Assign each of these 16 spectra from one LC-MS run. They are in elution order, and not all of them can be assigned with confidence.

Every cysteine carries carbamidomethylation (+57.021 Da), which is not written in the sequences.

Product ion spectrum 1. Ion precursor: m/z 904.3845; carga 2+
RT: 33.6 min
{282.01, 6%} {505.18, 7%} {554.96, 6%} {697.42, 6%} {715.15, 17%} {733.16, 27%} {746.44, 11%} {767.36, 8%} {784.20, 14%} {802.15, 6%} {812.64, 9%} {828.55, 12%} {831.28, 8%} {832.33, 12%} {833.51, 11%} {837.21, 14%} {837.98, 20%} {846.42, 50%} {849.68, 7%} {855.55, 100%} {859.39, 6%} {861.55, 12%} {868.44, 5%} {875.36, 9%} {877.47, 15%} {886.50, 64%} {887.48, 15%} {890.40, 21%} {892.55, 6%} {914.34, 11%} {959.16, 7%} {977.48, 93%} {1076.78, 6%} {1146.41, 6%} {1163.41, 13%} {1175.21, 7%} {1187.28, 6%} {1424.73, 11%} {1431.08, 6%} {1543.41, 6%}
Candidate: S[+79.9663]TDSSSSVSGSLQQETK - low; alternatively ST[+79.9663]DSSSSVSGSLQQETK - very low; alternatively STDS[+79.9663]SSSVSGSLQQETK - very low; alternatively STDSS[+79.9663]SSVSGSLQQETK - very low
The doubt is over which residue is modified.
Species: Mus musculus
Peaks accounted for for the first candidate:
* 505.18 = y4
* 746.44 = y6
* 890.40 = y8
* 977.48 = y9
* 1076.78 = y10
* 1163.41 = y11
* 1424.73 = y14
* 831.28 = b8
* 1175.21 = b12
* 1146.41 = y11-NH3
* 715.15 = b7-NH3
* 733.16 = b8-H3PO4
* 877.47 = b10-H3PO4
* 1543.41 = b15-NH3
* 855.55 = precursor-H3PO4++

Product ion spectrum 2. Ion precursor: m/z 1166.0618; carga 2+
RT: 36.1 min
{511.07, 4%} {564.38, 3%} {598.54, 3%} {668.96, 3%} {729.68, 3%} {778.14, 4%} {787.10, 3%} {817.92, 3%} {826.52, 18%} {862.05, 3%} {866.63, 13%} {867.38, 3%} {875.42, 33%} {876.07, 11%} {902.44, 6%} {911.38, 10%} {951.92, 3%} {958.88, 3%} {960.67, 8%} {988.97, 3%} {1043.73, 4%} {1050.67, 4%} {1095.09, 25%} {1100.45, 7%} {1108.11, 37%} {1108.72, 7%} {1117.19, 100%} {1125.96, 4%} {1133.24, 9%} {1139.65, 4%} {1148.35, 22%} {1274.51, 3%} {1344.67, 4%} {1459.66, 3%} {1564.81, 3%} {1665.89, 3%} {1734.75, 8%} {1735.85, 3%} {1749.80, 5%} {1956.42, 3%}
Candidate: [-17.0265]-QGQDVAPPPNPVPQRTS[+79.9663]PTGPK - fairly high; alternatively [-17.0265]-QGQDVAPPPNPVPQRTSPT[+79.9663]GPK - very low
The doubt is over which residue is modified.
Error: +1.5 ppm
Species: Mus musculus
Peaks accounted for for the first candidate:
* 1148.35 = y10
* 1344.67 = y12
* 1749.80 = y16
* 875.42 = y16++
* 960.67 = y18++
* 511.07 = b5
* 1564.81 = b15
* 1665.89 = b16
* 1050.67 = y10-H3PO4
* 817.92 = y15-H2O++
* 826.52 = y16-H3PO4++
* 866.63 = y16-H2O++
* 862.05 = y17-H3PO4++
* 564.38 = b6-H2O
* 1734.75 = b17-H3PO4
* 911.38 = y17++ or y18-H3PO4++
* 1117.19 = precursor-H3PO4++
* 1735.85 = b17-H3PO4 13C

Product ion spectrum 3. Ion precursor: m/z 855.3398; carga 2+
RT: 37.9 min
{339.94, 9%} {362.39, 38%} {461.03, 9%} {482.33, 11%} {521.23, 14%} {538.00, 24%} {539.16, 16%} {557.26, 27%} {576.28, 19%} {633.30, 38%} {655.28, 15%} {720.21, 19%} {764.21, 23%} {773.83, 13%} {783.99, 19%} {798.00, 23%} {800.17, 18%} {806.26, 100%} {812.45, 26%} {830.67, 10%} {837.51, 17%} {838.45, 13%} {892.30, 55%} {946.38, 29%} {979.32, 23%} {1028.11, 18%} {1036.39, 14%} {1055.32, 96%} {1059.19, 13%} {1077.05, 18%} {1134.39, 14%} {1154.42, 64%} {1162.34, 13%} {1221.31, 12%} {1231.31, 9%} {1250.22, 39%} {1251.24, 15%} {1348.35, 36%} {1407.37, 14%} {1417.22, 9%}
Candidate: S[+79.9663]GDSEVYQMGDVSQK - medium; alternatively SGDS[+79.9663]EVYQMGDVSQK - very low
The doubt is over which residue is modified.
Species: Mus musculus
Peaks accounted for for the first candidate:
* 362.39 = y3
* 461.03 = y4
* 576.28 = y5
* 633.30 = y6
* 764.21 = y7
* 892.30 = y8
* 1055.32 = y9
* 1154.42 = y10
* 339.94 = b3
* 655.28 = b6
* 946.38 = b8
* 1077.05 = b9
* 1134.39 = b10
* 1348.35 = b12
* 538.00 = b5-H2O
* 557.26 = b6-H3PO4
* 720.21 = b7-H3PO4
* 800.17 = b7-H2O
* 979.32 = b9-H3PO4
* 1059.19 = b9-H2O
* 1036.39 = b10-H3PO4
* 1231.31 = b11-H2O
* 1250.22 = b12-H3PO4
* 1221.31 = a11
* 1407.37 = a13
* 806.26 = precursor-H3PO4++
* 1251.24 = b12-H3PO4 13C

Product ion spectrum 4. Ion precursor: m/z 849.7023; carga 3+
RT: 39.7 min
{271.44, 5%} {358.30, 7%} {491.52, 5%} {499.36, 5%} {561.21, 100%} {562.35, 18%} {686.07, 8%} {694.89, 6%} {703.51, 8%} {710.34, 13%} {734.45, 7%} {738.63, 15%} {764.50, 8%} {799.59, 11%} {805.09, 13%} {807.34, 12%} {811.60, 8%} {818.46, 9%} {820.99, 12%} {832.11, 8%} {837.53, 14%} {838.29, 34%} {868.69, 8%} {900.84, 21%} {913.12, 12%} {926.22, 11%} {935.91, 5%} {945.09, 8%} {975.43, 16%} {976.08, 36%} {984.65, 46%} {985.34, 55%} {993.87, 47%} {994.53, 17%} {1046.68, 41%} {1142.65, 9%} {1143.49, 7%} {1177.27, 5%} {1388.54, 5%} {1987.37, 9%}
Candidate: NSSS[+79.9663]PCISGTAQTLNDSSVPSETK - very low; alternatively NS[+79.9663]SSPCISGTAQTLNDSSVPSETK - very low; alternatively NSS[+79.9663]SPCISGTAQTLNDSSVPSETK - very low
The doubt is over which residue is modified.
Peaks accounted for for the first candidate:
* 561.21 = y5
* 703.51 = y13++
* 738.63 = y14++
* 1046.68 = y20++
* 913.12 = b8
* 686.07 = b13++
* 799.59 = b15++
* 900.84 = b17++
* 993.87 = b19++
* 1388.54 = y13-NH3
* 358.30 = b4-H3PO4
* 945.09 = b19-H3PO4++
* 985.34 = b19-H2O++
* 562.35 = y5 13C

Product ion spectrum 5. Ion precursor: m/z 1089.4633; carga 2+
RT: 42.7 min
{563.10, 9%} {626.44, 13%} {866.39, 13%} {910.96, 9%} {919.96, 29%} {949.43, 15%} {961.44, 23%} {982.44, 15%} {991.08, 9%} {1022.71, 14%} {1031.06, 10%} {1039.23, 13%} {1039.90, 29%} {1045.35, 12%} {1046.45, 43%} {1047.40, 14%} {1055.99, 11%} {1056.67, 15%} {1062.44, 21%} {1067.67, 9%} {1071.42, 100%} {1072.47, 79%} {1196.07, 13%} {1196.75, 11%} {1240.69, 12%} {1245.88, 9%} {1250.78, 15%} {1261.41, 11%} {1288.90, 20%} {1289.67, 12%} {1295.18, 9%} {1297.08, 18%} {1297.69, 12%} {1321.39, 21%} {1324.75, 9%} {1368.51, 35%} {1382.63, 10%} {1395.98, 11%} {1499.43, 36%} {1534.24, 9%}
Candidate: AST[+79.9663]PEIMATTPDGTVSYDNK - medium; alternatively AS[+79.9663]TPEIMATTPDGTVSYDNK - very low
The doubt is over which residue is modified.
Species: Mus musculus
Peaks accounted for for the first candidate:
* 626.44 = y5
* 1196.75 = y11
* 1297.69 = y12
* 1368.51 = y13
* 1499.43 = y14
* 919.96 = y17++
* 982.44 = b9
* 866.39 = y8-NH3
* 961.44 = y18-H3PO4++

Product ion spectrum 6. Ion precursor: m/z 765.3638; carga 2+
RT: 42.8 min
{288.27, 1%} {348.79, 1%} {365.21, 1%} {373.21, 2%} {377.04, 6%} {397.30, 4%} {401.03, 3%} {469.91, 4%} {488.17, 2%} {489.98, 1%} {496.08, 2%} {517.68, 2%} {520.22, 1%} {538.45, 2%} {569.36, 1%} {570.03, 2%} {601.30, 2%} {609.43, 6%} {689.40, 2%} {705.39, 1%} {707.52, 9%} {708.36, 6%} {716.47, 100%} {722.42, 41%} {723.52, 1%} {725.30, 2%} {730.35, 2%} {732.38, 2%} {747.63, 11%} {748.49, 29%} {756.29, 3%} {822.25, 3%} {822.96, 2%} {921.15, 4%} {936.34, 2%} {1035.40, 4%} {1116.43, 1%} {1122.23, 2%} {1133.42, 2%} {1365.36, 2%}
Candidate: [-17.0265]-QNS[+79.9663]KDSVVLVSYK - fairly high; alternatively [-17.0265]-QNSKDS[+79.9663]VVLVSYK - very low
The doubt is over which residue is modified.
Error: -2.9 ppm
Species: Mus musculus
Peaks accounted for for the first candidate:
* 397.30 = y3
* 609.43 = y5
* 822.25 = b7
* 921.15 = b8
* 1133.42 = b10
* 936.34 = b9-H3PO4
* 1035.40 = b10-H3PO4
* 716.47 = precursor-H3PO4++
* 756.29 = precursor-H2O++

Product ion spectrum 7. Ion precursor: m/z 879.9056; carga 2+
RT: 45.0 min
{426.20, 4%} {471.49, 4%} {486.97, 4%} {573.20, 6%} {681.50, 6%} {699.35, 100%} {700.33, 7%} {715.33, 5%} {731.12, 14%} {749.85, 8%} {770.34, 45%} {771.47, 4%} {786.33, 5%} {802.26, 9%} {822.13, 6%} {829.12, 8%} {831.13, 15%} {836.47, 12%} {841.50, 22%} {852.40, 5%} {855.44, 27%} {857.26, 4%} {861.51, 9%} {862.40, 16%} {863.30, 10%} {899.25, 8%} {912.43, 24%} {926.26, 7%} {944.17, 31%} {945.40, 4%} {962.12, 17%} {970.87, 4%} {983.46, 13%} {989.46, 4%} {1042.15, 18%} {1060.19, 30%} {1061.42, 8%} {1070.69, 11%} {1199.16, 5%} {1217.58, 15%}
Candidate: SSS[+79.9663]AEFSAAAAPGSALVR - low; alternatively SS[+79.9663]SAEFSAAAAPGSALVR - very low; alternatively S[+79.9663]SSAEFSAAAAPGSALVR - very low
The doubt is over which residue is modified.
Species: Mus musculus
Peaks accounted for for the first candidate:
* 699.35 = y7
* 770.34 = y8
* 841.50 = y9
* 912.43 = y10
* 983.46 = y11
* 1070.69 = y12
* 1217.58 = y13
* 836.47 = y17++
* 989.46 = b10
* 1060.19 = b11
* 829.12 = b8-H2O
* 831.13 = precursor-H3PO4++
* 700.33 = y7 13C
* 771.47 = y8 13C

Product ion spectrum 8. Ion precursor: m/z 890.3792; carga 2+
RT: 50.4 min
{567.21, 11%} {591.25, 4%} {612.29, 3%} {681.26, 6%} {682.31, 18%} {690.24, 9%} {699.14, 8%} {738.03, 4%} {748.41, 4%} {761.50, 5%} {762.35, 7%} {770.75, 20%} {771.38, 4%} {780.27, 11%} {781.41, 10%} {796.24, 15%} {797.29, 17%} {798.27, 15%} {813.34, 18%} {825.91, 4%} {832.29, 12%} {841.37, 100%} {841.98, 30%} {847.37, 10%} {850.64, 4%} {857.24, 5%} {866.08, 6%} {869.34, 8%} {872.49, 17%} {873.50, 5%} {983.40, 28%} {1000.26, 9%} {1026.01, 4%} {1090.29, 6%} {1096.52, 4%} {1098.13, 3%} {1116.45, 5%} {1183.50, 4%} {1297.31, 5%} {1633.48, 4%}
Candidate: SVS[+79.9663]ENSLVAMDFSGEK - medium; alternatively S[+79.9663]VSENSLVAMDFSGEK - very low
The doubt is over which residue is modified.
Species: Mus musculus
Peaks accounted for for the first candidate:
* 567.21 = y5
* 682.31 = y6
* 813.34 = y7
* 983.40 = y9
* 1096.52 = y10
* 1183.50 = y11
* 797.29 = b7
* 1633.48 = b15
* 796.24 = y7-NH3
* 748.41 = y14-H3PO4++
* 780.27 = b7-NH3
* 869.34 = b9-H3PO4
* 841.37 = precursor-H3PO4++

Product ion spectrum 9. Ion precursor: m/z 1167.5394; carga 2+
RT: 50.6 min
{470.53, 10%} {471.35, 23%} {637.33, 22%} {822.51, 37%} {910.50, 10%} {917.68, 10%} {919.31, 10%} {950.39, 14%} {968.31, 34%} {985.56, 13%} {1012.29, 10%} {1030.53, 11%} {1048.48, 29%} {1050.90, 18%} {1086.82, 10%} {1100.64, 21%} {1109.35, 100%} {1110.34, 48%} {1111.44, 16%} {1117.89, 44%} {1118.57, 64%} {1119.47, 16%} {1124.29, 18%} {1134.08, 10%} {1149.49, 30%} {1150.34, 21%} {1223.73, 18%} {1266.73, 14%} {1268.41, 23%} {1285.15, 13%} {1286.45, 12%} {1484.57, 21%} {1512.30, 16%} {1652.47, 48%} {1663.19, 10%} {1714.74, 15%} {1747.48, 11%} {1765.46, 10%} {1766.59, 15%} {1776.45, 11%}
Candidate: SPVDSPVPASMFAPEPSS[+79.9663]PGAAR - medium; alternatively SPVDSPVPASMFAPEPS[+79.9663]SPGAAR - very low
The doubt is over which residue is modified.
Species: Mus musculus
Peaks accounted for for the first candidate:
* 471.35 = y5
* 822.51 = y8
* 1048.48 = y10
* 1266.73 = y12
* 1484.57 = y14
* 1652.47 = y16
* 968.31 = y19++
* 1124.29 = y22++
* 1286.45 = b13
* 950.39 = y10-H3PO4
* 1030.53 = y10-H2O
* 919.31 = b10-H2O or y19-H3PO4++
* 1118.57 = precursor-H3PO4++

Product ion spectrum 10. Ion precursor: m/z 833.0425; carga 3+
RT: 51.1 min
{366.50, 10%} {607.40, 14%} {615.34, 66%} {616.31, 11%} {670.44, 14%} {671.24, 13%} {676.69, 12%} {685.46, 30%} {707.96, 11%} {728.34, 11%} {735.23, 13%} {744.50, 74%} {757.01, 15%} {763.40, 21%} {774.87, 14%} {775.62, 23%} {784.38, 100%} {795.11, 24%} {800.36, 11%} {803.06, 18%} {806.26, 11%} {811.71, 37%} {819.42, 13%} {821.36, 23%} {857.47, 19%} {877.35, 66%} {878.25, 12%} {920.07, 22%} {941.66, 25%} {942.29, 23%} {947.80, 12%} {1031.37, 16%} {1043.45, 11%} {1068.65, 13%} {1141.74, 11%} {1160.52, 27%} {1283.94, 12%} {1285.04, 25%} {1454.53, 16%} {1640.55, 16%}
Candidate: GSAEGTS[+79.9663]DLEQEGLGEIEPTEIR - low; alternatively GS[+79.9663]AEGTSDLEQEGLGEIEPTEIR - very low; alternatively GSAEGT[+79.9663]SDLEQEGLGEIEPTEIR - very low
The doubt is over which residue is modified.
Species: Mus musculus
Peaks accounted for for the first candidate:
* 615.34 = y5
* 744.50 = y6
* 857.47 = y7
* 1043.45 = y9
* 607.40 = y11++
* 1141.74 = y20++
* 670.44 = b7
* 1454.53 = b14
* 1640.55 = b16
* 877.35 = b17++
* 942.29 = b18++
* 811.71 = b16-H2O++
* 941.66 = b19-H3PO4++
* 616.31 = y5 13C

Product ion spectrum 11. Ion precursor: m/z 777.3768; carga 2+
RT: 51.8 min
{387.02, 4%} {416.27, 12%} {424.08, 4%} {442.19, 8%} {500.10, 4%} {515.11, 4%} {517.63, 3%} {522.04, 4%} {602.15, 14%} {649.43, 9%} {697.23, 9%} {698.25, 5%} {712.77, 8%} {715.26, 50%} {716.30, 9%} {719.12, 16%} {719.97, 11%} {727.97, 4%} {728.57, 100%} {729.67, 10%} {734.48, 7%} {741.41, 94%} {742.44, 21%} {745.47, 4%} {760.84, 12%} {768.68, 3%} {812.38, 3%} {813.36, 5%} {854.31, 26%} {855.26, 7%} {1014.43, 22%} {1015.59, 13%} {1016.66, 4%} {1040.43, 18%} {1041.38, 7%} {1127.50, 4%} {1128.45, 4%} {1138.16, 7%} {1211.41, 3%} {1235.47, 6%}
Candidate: SAS[+79.9663]TLCLPEVGLAR - medium; alternatively SAST[+79.9663]LCLPEVGLAR - very low; alternatively S[+79.9663]ASTLCLPEVGLAR - very low
The doubt is over which residue is modified.
Species: Mus musculus
Peaks accounted for for the first candidate:
* 416.27 = y4
* 515.11 = y5
* 741.41 = y7
* 854.31 = y8
* 1014.43 = y9
* 1127.50 = y10
* 813.36 = b7
* 649.43 = y12-H3PO4++
* 442.19 = b5-H3PO4
* 522.04 = b5-H2O
* 602.15 = b6-H3PO4
* 715.26 = b7-H3PO4
* 812.38 = b8-H3PO4
* 1040.43 = b10-H3PO4
* 728.57 = precursor-H3PO4++
* 716.30 = b7-H3PO4 13C
* 742.44 = y7 13C
* 855.26 = y8 13C
* 1015.59 = y9 13C
* 1041.38 = b10-H3PO4 13C

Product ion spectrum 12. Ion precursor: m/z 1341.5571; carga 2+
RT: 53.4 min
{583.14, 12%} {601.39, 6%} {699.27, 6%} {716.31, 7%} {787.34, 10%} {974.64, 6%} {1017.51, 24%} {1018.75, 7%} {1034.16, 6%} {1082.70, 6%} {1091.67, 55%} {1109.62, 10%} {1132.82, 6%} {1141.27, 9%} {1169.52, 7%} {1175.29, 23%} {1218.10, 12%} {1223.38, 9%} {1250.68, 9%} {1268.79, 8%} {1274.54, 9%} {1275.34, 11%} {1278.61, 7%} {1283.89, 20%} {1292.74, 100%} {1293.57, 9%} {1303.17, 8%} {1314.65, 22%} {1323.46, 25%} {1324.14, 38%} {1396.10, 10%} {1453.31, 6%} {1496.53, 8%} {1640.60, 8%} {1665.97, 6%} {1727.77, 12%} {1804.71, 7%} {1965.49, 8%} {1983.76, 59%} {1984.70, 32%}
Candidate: MSDS[+79.9663]PTPCSGSSFEDTEALVNAATK - low; alternatively MS[+79.9663]DSPTPCSGSSFEDTEALVNAATK - very low; alternatively MSDSPT[+79.9663]PCSGSSFEDTEALVNAATK - very low
The doubt is over which residue is modified.
Species: Mus musculus
Peaks accounted for for the first candidate:
* 716.31 = y7
* 787.34 = y8
* 1017.51 = y10
* 1983.76 = y19
* 1091.67 = y21++
* 1175.29 = y22++
* 1274.54 = b12
* 1034.16 = y20-H2O++
* 1082.70 = y21-H2O++
* 1223.38 = y23-H2O++
* 601.39 = b6-H3PO4
* 1169.52 = b11-H2O
* 1323.46 = b13-H3PO4
* 1292.74 = precursor-H3PO4++
* 1984.70 = y19 13C

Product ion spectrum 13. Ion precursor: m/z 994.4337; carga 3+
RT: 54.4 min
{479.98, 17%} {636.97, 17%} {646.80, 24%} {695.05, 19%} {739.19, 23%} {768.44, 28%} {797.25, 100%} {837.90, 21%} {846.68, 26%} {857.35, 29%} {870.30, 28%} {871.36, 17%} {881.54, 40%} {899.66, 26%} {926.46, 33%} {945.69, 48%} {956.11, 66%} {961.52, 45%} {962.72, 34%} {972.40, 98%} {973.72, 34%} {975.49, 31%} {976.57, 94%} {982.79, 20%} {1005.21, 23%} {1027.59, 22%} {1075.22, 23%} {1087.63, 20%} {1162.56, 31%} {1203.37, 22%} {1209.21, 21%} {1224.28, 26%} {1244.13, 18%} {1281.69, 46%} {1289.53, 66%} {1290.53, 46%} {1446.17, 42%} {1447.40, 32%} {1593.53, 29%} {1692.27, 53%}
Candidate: TVLY[+79.9663]NDDSDNDNFVSTEDPLNLGTSR - very low; alternatively TVLYNDDS[+79.9663]DNDNFVSTEDPLNLGTSR - very low; alternatively T[+79.9663]VLYNDDSDNDNFVSTEDPLNLGTSR - very low
The doubt is over which residue is modified.
Peaks accounted for for the first candidate:
* 857.35 = y8
* 972.40 = y9
* 1289.53 = y12
* 695.05 = y13++
* 768.44 = y14++
* 1593.53 = b13
* 797.25 = b13++
* 846.68 = b14++
* 1005.21 = b17++
* 1281.69 = b22++
* 837.90 = b14-H2O++
* 1075.22 = a9
* 1290.53 = y12 13C

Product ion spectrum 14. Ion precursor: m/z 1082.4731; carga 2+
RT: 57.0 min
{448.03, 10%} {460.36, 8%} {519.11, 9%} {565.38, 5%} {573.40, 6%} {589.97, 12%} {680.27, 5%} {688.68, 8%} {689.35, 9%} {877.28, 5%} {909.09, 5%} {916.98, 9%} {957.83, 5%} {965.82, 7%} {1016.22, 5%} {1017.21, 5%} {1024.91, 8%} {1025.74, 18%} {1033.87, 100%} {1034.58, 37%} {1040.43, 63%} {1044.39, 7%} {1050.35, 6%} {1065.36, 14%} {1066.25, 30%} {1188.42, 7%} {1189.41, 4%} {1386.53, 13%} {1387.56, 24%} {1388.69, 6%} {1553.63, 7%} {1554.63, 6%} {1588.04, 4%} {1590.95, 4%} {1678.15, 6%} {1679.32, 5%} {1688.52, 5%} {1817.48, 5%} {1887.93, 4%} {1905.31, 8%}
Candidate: SFNMMS[+79.9663]PTGDNSELLAEIK - medium; alternatively S[+79.9663]FNMMSPTGDNSELLAEIK - very low
The doubt is over which residue is modified.
Peaks accounted for for the first candidate:
* 460.36 = y4
* 573.40 = y5
* 1188.42 = y11
* 1386.53 = y13
* 1553.63 = y14
* 680.27 = b6-H3PO4
* 1016.22 = b9-NH3
* 1050.35 = b10-H3PO4
* 1033.87 = precursor-H3PO4++
* 1189.41 = y11 13C
* 1554.63 = y14 13C

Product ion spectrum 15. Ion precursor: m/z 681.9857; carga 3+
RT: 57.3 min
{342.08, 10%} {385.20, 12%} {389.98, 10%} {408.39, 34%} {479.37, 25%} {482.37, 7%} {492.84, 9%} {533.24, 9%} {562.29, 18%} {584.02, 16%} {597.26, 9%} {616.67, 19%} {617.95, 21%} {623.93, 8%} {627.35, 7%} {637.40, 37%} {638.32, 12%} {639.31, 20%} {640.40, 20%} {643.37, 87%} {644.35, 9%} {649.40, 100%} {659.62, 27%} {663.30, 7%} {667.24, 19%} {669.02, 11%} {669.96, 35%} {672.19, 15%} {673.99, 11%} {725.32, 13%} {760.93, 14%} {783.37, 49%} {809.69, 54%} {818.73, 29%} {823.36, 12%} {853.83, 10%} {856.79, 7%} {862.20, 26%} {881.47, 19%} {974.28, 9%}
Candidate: S[+79.9663]PPSGSQSLLEGIMTASSSK - very low; alternatively SPPSGS[+79.9663]QSLLEGIMTASSSK - very low; alternatively SPPSGSQS[+79.9663]LLEGIMTASSSK - very low
The doubt is over which residue is modified.
Peaks accounted for for the first candidate:
* 408.39 = y4
* 479.37 = y5
* 881.47 = y9
* 783.37 = b15++
* 823.36 = b9-H3PO4
* 856.79 = b18-H3PO4++
* 649.40 = precursor-H3PO4+++

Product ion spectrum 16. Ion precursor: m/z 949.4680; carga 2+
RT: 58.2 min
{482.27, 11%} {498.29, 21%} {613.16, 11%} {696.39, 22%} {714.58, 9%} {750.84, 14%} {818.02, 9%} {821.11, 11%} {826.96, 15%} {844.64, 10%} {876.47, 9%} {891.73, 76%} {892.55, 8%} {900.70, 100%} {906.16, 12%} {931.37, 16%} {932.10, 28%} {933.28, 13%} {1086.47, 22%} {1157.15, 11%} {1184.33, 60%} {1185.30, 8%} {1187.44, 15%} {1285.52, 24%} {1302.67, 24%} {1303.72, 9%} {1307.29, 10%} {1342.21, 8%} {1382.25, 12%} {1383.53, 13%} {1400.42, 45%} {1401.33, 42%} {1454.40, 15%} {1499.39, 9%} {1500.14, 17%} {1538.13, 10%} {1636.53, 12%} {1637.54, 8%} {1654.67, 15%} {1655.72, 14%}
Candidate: LDGLVDTPT[+79.9663]GYIESLPK - low; alternatively LDGLVDTPTGYIES[+79.9663]LPK - very low
The doubt is over which residue is modified.
Species: Mus musculus
Peaks accounted for for the first candidate:
* 906.16 = y8
* 1184.33 = y10
* 1285.52 = y11
* 1400.42 = y12
* 1499.39 = y13
* 498.29 = b5
* 613.16 = b6
* 1454.40 = b13
* 1654.67 = b15
* 1086.47 = y10-H3PO4
* 1187.44 = y11-H3PO4
* 1302.67 = y12-H3PO4
* 1383.53 = y12-NH3
* 696.39 = b7-H2O
* 1636.53 = b15-H2O
* 900.70 = precursor-H3PO4++
* 1185.30 = y10 13C
* 1303.72 = y12-H3PO4 13C
* 1401.33 = y12 13C
* 1637.54 = b15-H2O 13C
* 1655.72 = b15 13C

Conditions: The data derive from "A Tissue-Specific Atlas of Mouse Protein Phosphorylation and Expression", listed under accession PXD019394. Biological source: Mus musculus. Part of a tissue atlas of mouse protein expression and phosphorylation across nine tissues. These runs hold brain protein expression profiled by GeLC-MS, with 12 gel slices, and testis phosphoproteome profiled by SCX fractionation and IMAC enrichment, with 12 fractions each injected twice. Recorded for this sample: run type: fraction series; material: testis; extract: phosphopeptides, SCX-IMAC enrichment; fraction: 3. The proteins underwent trypsin digestion. How were the spectra acquired? On LTQ Orbitrap, using CID. Fragment m/z values are accurate only to about 0.5.